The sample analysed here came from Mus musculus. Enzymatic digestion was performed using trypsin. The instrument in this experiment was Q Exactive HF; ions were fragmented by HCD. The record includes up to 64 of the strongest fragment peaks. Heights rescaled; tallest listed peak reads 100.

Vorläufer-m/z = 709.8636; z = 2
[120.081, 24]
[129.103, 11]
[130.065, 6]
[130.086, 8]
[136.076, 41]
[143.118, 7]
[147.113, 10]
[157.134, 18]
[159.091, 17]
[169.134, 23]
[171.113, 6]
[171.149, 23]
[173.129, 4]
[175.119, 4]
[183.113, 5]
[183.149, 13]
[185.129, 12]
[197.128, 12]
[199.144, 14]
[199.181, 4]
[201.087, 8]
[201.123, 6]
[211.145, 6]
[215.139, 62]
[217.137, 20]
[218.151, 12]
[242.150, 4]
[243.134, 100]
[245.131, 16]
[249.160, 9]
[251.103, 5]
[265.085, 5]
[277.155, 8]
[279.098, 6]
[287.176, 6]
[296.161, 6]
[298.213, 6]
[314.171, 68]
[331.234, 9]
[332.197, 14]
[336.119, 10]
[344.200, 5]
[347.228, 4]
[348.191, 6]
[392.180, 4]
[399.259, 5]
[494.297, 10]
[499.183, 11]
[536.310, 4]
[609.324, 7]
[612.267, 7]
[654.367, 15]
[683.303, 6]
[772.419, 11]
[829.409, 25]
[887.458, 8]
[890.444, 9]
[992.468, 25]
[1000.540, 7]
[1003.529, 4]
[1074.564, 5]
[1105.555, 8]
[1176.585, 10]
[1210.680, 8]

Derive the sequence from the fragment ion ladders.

With a charge of 2+, the precursor at m/z 709.8636 amounts to 1417.713 Da as a neutral molecule.

y ladder as read from the C-terminus, with water plus a proton (19.018) as the base:
y1 147.113: +128.095 = K
y2 218.151: +71.038 = A
y3 331.234: +113.083 = L/I
y4 494.297: +163.063 = Y
y5 609.324: +115.027 = D
y7 829.409: +220.085 = maybe G + Y; order not shown
y8 992.468: +163.059 = Y
y9 1105.555: +113.087 = L/I
y10 1176.585: +71.030 = A
From the last y ion to the intact peptide (MH+): 242.13 = maybe E + L/I, or K + N; order not shown

b ladder (N-terminus first), start = proton (1.007):
b2 243.134: +242.127 = maybe E + L/I, or K + N; order not shown
b3 314.171: +71.037 = A

Together the steps give <242.127>ALY<220.085>DYLAK, with each open stretch written as its mass. Leu and Ile weigh the same, so both are written L.

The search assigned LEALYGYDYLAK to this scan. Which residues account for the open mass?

242.127 Da is LE, whose residues add up to 242.127.
220.085 Da is GY, whose residues add up to 220.085.
The peptide's calculated mass is 1417.713 Da.

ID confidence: very strong
Fragment annotation: 129.103: y1-H2O, 130.086: y1-NH3, 136.076: Y immonium, 147.113: y1, 157.134: internal AL-CO, 185.129: internal AL, 201.087: internal EA, 201.123: y2-NH3, 215.139: a2, 218.151: y2, 243.134: b2, 249.160: internal LY-CO, 251.103: internal YD-CO, 277.155: internal LY, 279.098: internal YD, 296.161: b3-H2O, 314.171: b3, 331.234: y3, 336.119: internal GYD, 348.191: internal ALY, 392.180: internal DYL, 494.297: y4, 499.183: internal YGYD, 609.324: y5, 829.409: y7, 992.468: y8, 1105.555: y9, 1176.585: y10